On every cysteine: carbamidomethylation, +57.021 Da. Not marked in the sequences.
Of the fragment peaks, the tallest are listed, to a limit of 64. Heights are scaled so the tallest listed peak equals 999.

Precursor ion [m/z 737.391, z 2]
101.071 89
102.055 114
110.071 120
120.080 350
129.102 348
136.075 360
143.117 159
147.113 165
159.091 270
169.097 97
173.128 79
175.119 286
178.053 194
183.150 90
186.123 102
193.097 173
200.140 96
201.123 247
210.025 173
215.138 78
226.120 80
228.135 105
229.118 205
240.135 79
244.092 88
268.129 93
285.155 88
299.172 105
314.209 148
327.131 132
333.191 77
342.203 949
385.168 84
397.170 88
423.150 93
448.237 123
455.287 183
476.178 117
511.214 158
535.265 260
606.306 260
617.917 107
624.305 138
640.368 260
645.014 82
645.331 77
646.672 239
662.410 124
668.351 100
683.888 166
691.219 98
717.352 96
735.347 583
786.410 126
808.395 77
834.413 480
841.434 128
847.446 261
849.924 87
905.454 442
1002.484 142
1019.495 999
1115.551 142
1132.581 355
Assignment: (fo)-SLLINAVEASCIR (0.80) or S(fo)LLINAVEASCIR (0.05)
Localization is not certain.
Annotated peaks for the first candidate:
y9 1019.495
b3 342.203
y6 735.347
y7 834.413
y8 905.454
y10 1132.581
y1 175.119
y5 606.306
y4 535.265
b6 640.368
a2 201.123
b2 229.118
b4 455.287
a3 314.209
y10-NH3 1115.551
y3 448.237
immonium E 102.055
internal IN 228.135
internal INA 299.172
internal IN-CO 200.140
internal NAV 285.155

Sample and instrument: Sample species: Mus musculus. Conditions of this sample: material: keratinocytes; genotype: Cre-inducible TurboID-MAP3K1 transgenic. Digested with trypsin. Acquired on Orbitrap Eclipse with HCD.